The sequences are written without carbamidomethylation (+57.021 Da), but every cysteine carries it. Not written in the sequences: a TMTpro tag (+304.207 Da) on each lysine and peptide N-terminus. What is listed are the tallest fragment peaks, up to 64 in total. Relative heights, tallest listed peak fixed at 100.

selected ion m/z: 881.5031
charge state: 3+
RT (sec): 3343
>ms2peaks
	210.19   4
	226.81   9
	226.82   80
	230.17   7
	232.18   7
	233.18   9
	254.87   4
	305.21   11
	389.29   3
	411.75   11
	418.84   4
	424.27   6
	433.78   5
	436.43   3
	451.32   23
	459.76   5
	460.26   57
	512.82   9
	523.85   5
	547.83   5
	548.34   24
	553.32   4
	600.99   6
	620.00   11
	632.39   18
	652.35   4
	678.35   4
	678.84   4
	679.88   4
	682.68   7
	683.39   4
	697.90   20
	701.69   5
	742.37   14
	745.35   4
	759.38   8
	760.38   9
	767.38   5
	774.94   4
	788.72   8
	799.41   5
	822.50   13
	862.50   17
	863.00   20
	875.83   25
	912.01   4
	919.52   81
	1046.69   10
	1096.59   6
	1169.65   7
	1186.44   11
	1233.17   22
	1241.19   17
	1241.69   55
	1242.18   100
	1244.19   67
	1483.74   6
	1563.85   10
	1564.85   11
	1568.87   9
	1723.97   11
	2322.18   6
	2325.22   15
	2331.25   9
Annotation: -
ID: not identified
Observed mass: 2641.487 Da

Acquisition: Cleavage enzyme: trypsin. The data come from Orbitrap Fusion Lumos.